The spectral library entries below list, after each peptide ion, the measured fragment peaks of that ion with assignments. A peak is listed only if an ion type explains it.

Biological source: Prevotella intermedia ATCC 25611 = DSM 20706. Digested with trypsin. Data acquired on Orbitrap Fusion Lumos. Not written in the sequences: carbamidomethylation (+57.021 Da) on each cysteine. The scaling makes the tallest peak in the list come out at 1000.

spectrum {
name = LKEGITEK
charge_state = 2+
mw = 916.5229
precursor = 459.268
84.080 ... 156 <K-NH3 immonium>
86.096 ... 255 <L/I immonium>
102.055 ... 39 <E immonium>
129.102 ... 1000 <y1-H2O+>
130.086 ... 85 <y1-NH3+>
147.113 ... 135 <y1+>
242.186 ... 48 <b2+>
258.145 ... 64 <y2-H2O+>
276.155 ... 45 <y2+>
360.178 ... 34 <y3-NH3+>
371.228 ... 31 <b3+>
377.203 ... 115 <y3+>
394.213 ... 60 <y7-NH3++>
402.727 ... 110 <y7++>
547.308 ... 113 <y5+>
658.341 ... 93 <y6-H2O+>
676.353 ... 271 <y6+>
804.445 ... 77 <y7+>
}
Match confidence: firm, 99%

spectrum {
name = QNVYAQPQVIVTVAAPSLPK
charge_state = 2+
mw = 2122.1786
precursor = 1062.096
129.102 ... 267 <y1-H2O+>
136.076 ... 570 <Y immonium>
147.113 ... 271 <y1+>
225.098 ... 306 <b2-H2O+>
226.083 ... 207 <b2-NH3+>
226.119 ... 370 <internal QP>
243.109 ... 823 <b2+>
244.166 ... 901 <y2+>
297.156 ... 446 <internal AQP>
314.183 ... 152 <a3+>
324.167 ... 270 <b3-H2O+>
325.151 ... 705 <b3-NH3+>
325.187 ... 574 <internal PQV>
341.219 ... 255 <internal QVI>
342.178 ... 937 <b3+>
438.272 ... 464 <internal PQVI>
460.220 ... 278 <internal YAQP>
487.230 ... 223 <b4-H2O+>
488.215 ... 465 <b4-NH3+>
505.241 ... 196 <b4+>
537.340 ... 463 <internal PQVIV>
541.336 ... 979 <y5+>
558.269 ... 143 <b5-H2O+>
559.252 ... 242 <b5-NH3+>
576.279 ... 232 <b5+>
612.372 ... 383 <y6+>
638.388 ... 152 <internal PQVIVT>
683.409 ... 255 <y7+>
686.328 ... 252 <b6-H2O+>
883.528 ... 236 <y9+>
982.594 ... 210 <y10+>
1095.680 ... 185 <y11+>
1419.859 ... 1000 <y14+>
}
Match confidence: firm, 99%

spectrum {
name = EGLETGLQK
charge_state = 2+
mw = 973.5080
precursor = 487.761
84.044 ... 110 <E-H2O immonium>
84.080 ... 130 <K-NH3 immonium>
86.096 ... 1000 <L/I immonium>
101.070 ... 95 <Q immonium>
102.054 ... 382 <a1+>
129.102 ... 352 <y1-H2O+>
130.086 ... 225 <y1-NH3+>
143.117 ... 124 <internal GL-CO>
147.112 ... 403 <y1+>
169.060 ... 165 <b2-H2O+>
171.113 ... 78 <internal GL>
187.071 ... 182 <b2+>
243.133 ... 111 <internal LE>
257.161 ... 140 <y2-H2O+>
258.145 ... 247 <y2-NH3+>
275.171 ... 160 <y2+>
282.145 ... 105 <b3-H2O+>
445.277 ... 204 <y4+>
546.325 ... 465 <y5+>
657.360 ... 300 <y6-H2O+>
675.367 ... 293 <y6+>
}
Match confidence: firm, 99%

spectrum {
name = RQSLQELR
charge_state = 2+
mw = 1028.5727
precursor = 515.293
86.096 ... 354 <L/I immonium>
102.054 ... 140 <E immonium>
112.086 ... 182 <R-NH3 immonium>
157.108 ... 208 <y1-H2O+>
158.092 ... 161 <y1-NH3+>
175.118 ... 742 <y1+>
271.176 ... 82 <y2-NH3+>
288.203 ... 986 <y2+>
485.282 ... 116 <b4+>
506.780 ... 1000 <parent-NH3++>
613.341 ... 175 <b5+>
714.388 ... 313 <a6+>
725.357 ... 166 <b6-NH3+>
742.383 ... 853 <b6+>
745.423 ... 159 <y6+>
827.473 ... 91 <a7+>
855.466 ... 202 <b7+>
873.479 ... 225 <y7+>
}
Match confidence: firm, 99%

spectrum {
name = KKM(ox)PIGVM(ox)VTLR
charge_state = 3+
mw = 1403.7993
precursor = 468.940
129.102 ... 375 <b2++>
157.097 ... 84 <internal GV>
175.119 ... 293 <y1+>
183.149 ... 269 <internal PI-CO>
211.144 ... 64 <internal PI>
257.197 ... 70 <b2+>
271.177 ... 79 <y2-NH3+>
288.203 ... 135 <y2+>
304.133 ... 73 <internal GVM(ox)>
389.251 ... 663 <y3+>
404.233 ... 107 <b3+>
447.608 ... 98 <parent-CH4SO+++>
447.942 ... 159 <parent-CH4SO+++ iso1>
488.319 ... 1000 <y4+>
571.356 ... 808 <y5-CH4SO+>
607.392 ... 83 <b6-CH4SO+>
635.354 ... 508 <y5+>
670.424 ... 69 <y6-CH4SO+>
671.391 ... 82 <b6+>
706.460 ... 113 <b7-CH4SO+>
727.446 ... 449 <y7-CH4SO+>
770.459 ... 81 <b7+>
791.443 ... 185 <y7+>
}
Match confidence: firm, 99%